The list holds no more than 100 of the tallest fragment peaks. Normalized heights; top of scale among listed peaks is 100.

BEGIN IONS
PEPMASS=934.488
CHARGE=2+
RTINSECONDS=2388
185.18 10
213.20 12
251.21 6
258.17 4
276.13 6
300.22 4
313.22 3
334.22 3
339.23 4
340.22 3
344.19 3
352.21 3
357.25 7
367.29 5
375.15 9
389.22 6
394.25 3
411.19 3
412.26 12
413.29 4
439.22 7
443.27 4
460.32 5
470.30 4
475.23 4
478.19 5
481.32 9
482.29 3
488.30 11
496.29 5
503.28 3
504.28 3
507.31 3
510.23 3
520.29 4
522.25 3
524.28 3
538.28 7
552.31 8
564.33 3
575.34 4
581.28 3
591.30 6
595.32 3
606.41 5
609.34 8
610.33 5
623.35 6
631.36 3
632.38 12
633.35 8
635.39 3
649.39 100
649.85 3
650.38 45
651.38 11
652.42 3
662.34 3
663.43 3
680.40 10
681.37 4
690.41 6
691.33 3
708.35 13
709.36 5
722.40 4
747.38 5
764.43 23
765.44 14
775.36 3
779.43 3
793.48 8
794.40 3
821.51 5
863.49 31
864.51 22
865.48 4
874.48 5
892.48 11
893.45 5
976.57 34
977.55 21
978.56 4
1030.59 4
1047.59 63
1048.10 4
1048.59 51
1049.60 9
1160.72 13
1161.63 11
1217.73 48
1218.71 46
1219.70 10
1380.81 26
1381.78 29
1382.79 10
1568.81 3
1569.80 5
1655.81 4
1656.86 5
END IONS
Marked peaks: y3 +GYK 367.29, y4 +N 481.32, y5 +A 552.31, y6 +P 649.39, y7 +D 764.43, y8 +V 863.49, y9 +I 976.57, y10 +A 1047.59, y10 2+ 524.28, y11 +I 1160.72, y12 +G 1217.73, y12 2+ 609.34, y13 +Y 1380.81, y15 +GM 1568.81, y16 +S 1655.81, b2 +VL 213.20, b3 +S 300.22, b4 +G 357.25, b5 +M 488.30, b6 +Y 651.38, b7 +G 708.35, b8 +I 821.51, b9 +A 892.48, b12 +IVD 1219.70, y6-H2O 631.36, y6-NH3 632.38, y10-NH3 1030.59, b4-H2O 339.23, b5-H2O 470.30, b7-H2O 690.41, b9-H2O 874.48, a2 185.18, a5 460.32, a6 623.35, a7 680.40, a8 793.48, y4 isotope 482.29, b6 isotope 652.42, b7-H2O isotope 691.33, b7 isotope 709.36, y7 isotope 765.44, y8 isotope 864.51, b9 isotope 893.45, y9 isotope 977.55, y11 isotope 1161.63, y12 isotope 1218.71
Candidate peptides:
1) VLSGMYGIAIVDPANGYK (0.99)
Molecular formula: C85H134N20O25S; Backbone bonds with an ion: 14 of 17; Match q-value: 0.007; Protein: Copper-containing nitrite reductase (Nmar_1667, A9A1P8); Residues: 185-202; Taxon: Nitrosopumilus maritimus

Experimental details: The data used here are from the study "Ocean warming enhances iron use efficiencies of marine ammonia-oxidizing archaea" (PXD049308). This sample is of Nitrosopumilus maritimus SCM1 origin. The sample: strain: SCM1; material: whole cells; medium: trace metal clean medium with 1 mM ammonia. Digestion protease: trypsin. Source instrument: Orbitrap Fusion. MS2 resolution: low (0.5 m/z tolerance).